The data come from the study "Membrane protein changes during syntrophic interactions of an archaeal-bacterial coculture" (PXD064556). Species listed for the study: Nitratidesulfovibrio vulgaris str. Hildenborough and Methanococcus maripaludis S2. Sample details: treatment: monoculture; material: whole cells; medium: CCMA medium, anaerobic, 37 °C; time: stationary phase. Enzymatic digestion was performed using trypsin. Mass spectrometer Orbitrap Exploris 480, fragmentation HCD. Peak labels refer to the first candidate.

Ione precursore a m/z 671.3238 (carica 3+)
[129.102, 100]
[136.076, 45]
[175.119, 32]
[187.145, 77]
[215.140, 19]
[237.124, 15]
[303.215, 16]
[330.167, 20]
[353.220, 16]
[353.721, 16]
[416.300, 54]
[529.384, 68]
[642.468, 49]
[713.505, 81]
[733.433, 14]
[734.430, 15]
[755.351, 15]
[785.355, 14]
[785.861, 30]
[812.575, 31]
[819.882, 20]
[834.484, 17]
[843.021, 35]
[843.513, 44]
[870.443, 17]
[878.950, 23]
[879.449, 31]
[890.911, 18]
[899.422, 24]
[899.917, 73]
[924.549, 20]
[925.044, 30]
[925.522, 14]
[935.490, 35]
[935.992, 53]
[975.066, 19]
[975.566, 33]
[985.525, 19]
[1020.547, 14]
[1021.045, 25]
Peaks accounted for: nothing assigned
Peptide: not identified